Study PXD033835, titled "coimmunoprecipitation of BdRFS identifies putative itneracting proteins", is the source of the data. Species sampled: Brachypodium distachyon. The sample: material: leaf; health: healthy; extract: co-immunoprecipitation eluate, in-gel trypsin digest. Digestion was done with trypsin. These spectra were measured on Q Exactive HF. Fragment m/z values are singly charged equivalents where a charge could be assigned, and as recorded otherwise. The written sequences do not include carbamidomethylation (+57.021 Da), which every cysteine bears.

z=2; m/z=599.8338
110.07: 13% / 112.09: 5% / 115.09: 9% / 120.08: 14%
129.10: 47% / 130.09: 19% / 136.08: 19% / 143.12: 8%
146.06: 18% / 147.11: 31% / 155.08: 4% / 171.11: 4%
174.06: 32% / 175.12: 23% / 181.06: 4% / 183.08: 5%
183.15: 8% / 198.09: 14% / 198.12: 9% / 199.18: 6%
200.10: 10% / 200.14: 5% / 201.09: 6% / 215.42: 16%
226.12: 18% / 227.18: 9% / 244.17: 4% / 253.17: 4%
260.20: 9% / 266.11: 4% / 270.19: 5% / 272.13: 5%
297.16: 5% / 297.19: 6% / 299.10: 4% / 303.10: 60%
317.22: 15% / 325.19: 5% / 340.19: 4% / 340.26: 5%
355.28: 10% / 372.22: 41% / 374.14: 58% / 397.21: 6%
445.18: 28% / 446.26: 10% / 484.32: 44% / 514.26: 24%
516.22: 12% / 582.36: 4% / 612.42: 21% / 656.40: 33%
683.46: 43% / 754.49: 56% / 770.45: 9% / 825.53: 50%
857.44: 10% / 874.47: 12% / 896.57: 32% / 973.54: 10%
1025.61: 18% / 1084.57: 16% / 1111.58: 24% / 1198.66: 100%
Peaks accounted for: 175.12 = y1 | 484.32 = y4 | 612.42 = y5 | 683.46 = y6 | 754.49 = y7 | 825.53 = y8 | 896.57 = y9 | 1025.61 = y10 | 174.06 = b1 | 303.10 = b2 | 374.14 = b3 | 445.18 = b4 | 516.22 = b5 | 270.19 = y2-H2O | 146.06 = a1 | 1198.66 = p | 183.08 = int EA-H2O | 200.14 = int AK | 201.09 = int EA | 272.13 = int EAA | 297.19 = int AKP | 112.09 = imm R-NH3
Top hit: (ac)-MEAAAAKPVLR (confidence 0.99)
Modified residues: acetylation on the N-terminus
Chemical formula: C52H91N15O15S
Theoretical neutral mass: 1197.6540 Da
Matched intensity: 55%
Protein match: NAD(P)H dehydrogenase (quinone) (LOC100840711, I1HVA9)
Protein positions: 1-11
Precursor neutral mass: 1197.653 Da
Order not fixed by the main ion series: P8-L10